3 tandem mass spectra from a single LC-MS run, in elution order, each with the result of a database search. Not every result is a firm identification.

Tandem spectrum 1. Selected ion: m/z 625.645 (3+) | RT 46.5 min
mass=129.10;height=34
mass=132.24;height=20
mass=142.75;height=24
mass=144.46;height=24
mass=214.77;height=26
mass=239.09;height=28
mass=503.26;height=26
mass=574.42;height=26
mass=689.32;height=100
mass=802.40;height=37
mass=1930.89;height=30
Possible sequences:
1. KQC(cam)KNVQDAIADAEQR via the M+1 peak [0.60]
What each peak is:
mass=129.10;height=34 [none]
mass=132.24;height=20 [none]
mass=142.75;height=24 [none]
mass=144.46;height=24 [none]
mass=214.77;height=26 [none]
mass=239.09;height=28 [none]
mass=503.26;height=26 [y4]
mass=574.42;height=26 [none]
mass=689.32;height=100 [y6]
mass=802.40;height=37 [y7]
mass=1930.89;height=30 [none]

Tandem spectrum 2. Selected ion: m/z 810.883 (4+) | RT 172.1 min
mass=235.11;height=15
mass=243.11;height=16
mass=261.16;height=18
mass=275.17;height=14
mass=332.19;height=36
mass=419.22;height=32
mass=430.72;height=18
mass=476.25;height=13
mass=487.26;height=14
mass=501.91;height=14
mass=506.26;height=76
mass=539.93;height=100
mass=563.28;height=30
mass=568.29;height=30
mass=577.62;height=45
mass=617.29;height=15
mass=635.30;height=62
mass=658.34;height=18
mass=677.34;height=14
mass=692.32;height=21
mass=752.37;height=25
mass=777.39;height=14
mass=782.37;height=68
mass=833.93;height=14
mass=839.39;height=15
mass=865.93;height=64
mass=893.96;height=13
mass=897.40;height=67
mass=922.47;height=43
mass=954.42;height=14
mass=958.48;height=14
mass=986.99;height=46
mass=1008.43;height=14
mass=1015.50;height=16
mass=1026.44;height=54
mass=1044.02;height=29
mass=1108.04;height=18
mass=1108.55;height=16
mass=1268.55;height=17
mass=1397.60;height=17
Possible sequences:
1. M(ox)RLEK(cam)EIETYHNLLEGGQEDFESSGAGK [0.50]
2. M(ox)RLEKE(cam)IETYHNLLEGGQEDFESSGAGK [0.10]
3. M(ox)RLE(cam)KEIETYHNLLEGGQEDFESSGAGK [0.10]
What each peak is (first sequence):
mass=235.11;height=15 [none]
mass=243.11;height=16 [int(GGQ)]
mass=261.16;height=18 [none]
mass=275.17;height=14 [y3]
mass=332.19;height=36 [y4]
mass=419.22;height=32 [y5]
mass=430.72;height=18 [b6^2+]
mass=476.25;height=13 [none]
mass=487.26;height=14 [b7^2+]
mass=501.91;height=14 [b11^3+]
mass=506.26;height=76 [y6]
mass=539.93;height=100 [b12^3+]
mass=563.28;height=30 [none]
mass=568.29;height=30 [none]
mass=577.62;height=45 [b13^3+]
mass=617.29;height=15 [y7-18]
mass=635.30;height=62 [y7]
mass=658.34;height=18 [b15^3+]
mass=677.34;height=14 [b16^3+]
mass=692.32;height=21 [none]
mass=752.37;height=25 [b11^2+]
mass=777.39;height=14 [none]
mass=782.37;height=68 [y8]
mass=833.93;height=14 [none]
mass=839.39;height=15 [none]
mass=865.93;height=64 [b13^2+]
mass=893.96;height=13 [none]
mass=897.40;height=67 [y9]
mass=922.47;height=43 [b14^2+]
mass=954.42;height=14 [none]
mass=958.48;height=14 [none]
mass=986.99;height=46 [b15^2+]
mass=1008.43;height=14 [y10-18]
mass=1015.50;height=16 [b16^2+]
mass=1026.44;height=54 [y10]
mass=1044.02;height=29 [b17^2+]
mass=1108.04;height=18 [b18^2+]
mass=1108.55;height=16 [none]
mass=1268.55;height=17 [y13]
mass=1397.60;height=17 [y14]

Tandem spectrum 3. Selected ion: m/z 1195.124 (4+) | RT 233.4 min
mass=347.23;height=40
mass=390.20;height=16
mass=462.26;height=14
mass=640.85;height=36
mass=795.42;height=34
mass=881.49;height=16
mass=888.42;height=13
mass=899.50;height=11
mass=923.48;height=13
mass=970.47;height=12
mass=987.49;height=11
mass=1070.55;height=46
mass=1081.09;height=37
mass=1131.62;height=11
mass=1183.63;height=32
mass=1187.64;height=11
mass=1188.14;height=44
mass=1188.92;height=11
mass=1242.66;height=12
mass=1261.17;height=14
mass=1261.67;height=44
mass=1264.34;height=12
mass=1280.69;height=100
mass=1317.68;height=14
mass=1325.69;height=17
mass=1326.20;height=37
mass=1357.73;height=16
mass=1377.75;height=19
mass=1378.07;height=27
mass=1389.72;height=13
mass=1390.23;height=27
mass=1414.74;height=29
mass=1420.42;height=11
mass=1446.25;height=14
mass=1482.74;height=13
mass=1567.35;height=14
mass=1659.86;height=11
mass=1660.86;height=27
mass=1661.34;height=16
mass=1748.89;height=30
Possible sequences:
1. FLEQQNQVLQTKWELLQQM(ox)N(deam)VGTRPINLEPIFQGYIDSLK via the M+1 peak [0.55]
2. FLEQQNQVLQTKWELLQQ(deam)M(ox)NVGTRPINLEPIFQGYIDSLK via the M+1 peak [0.20]
3. FLEQQNQVLQTKWELLQ(deam)QM(ox)NVGTRPINLEPIFQGYIDSLK via the M+1 peak [0.10]
What each peak is (first sequence):
mass=347.23;height=40 [y3]
mass=390.20;height=16 [b3]
mass=462.26;height=14 [y4]
mass=640.85;height=36 [y11^2+]
mass=795.42;height=34 [y7]
mass=881.49;height=16 [none]
mass=888.42;height=13 [b7]
mass=899.50;height=11 [none]
mass=923.48;height=13 [y8]
mass=970.47;height=12 [b8-17]
mass=987.49;height=11 [b8]
mass=1070.55;height=46 [y9]
mass=1081.09;height=37 [y19^2+]
mass=1131.62;height=11 [none]
mass=1183.63;height=32 [y10]
mass=1187.64;height=11 [none]
mass=1188.14;height=44 [y21^2+]
mass=1188.92;height=11 [none]
mass=1242.66;height=12 [none]
mass=1261.17;height=14 [none]
mass=1261.67;height=44 [y22^2+]
mass=1264.34;height=12 [none]
mass=1280.69;height=100 [y11]
mass=1317.68;height=14 [none]
mass=1325.69;height=17 [y23^2+]
mass=1326.20;height=37 [y23^2+ M+1]
mass=1357.73;height=16 [none]
mass=1377.75;height=19 [none]
mass=1378.07;height=27 [none]
mass=1389.72;height=13 [y24^2+]
mass=1390.23;height=27 [none]
mass=1414.74;height=29 [none]
mass=1420.42;height=11 [y36^3+]
mass=1446.25;height=14 [y25^2+]
mass=1482.74;height=13 [none]
mass=1567.35;height=14 [none]
mass=1659.86;height=11 [none]
mass=1660.86;height=27 [none]
mass=1661.34;height=16 [none]
mass=1748.89;height=30 [b29^2+]

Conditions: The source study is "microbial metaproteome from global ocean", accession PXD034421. Derived from Escherichia coli. Marine planktonic community metaproteomes were collected from the Pacific, Atlantic and Southern Ocean across depths and three size fractions. The design compares size fractions and depth layers of the water column. Sample conditions: material: seawater plankton. The proteins were cleaved with trypsin. Note that the instrument was Q Exactive.